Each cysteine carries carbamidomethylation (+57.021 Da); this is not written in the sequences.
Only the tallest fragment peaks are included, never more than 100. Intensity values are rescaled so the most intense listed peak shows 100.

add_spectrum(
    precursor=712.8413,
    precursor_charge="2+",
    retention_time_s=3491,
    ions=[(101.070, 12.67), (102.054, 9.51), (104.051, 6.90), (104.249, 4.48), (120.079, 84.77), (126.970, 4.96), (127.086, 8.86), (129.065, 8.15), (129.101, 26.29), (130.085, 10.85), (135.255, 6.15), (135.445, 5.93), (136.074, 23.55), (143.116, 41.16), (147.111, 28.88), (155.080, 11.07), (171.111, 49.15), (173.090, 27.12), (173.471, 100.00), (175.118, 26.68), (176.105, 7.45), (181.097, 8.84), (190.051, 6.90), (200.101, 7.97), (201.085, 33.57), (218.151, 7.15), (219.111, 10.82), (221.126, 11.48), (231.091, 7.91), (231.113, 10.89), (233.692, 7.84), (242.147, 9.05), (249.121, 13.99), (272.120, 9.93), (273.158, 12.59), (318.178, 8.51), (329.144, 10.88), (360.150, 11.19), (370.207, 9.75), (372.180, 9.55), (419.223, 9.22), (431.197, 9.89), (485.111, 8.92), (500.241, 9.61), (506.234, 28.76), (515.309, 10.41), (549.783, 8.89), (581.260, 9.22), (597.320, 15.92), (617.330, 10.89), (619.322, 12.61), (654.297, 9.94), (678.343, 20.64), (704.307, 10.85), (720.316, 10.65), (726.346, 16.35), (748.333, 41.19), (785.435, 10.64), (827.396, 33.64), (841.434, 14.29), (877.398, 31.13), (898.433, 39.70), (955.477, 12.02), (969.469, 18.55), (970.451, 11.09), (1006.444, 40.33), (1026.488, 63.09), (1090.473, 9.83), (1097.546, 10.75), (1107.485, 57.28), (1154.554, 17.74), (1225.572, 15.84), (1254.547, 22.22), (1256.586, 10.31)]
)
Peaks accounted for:
- 120.079: imm(F)
- 1107.485: y9+
- 171.111: b2+
- 143.116: a2+
- 1006.444: y8+
- 877.398: y7+
- 147.111: y1+
- 506.234: y4+
- 129.101: y1-H2O+
- 1254.547: y10+
- 619.322: y5+
- 130.085: y1-NH3+
- 654.297: y11-H2O++
- 102.054: imm(E)
- 419.223: b4+
- 318.178: b3+
- 104.051: imm(M)
Proposed peptide: VAFTEEEINNMK (0.99)
PTMs: none | Molecular formula: C61H97N15O22S | Calculated mass: 1423.6653 Da | Intensity explained: 35% | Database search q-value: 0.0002 | Observed mass: 1423.668 Da
Likely also present: AEAGAGAATEFQFR, 2+, precursor 713.34. Ions: y1+ 175.118, b2+ 201.085, b3+ 272.120, b4+ 329.144, y5+ 726.346, y6+ 827.396, y7+ 898.433, y8+ 969.469, y9+ 1026.488

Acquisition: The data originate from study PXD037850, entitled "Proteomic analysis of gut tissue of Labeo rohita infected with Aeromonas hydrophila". In terms of species, the sample is from Labeo rohita. Conditions of this sample: material: intestine tissue; treatment: vehicle (PBS injection); time: 48 hours post infection. Protease: trypsin. MS/MS on Orbitrap Fusion, fragmentation by HCD.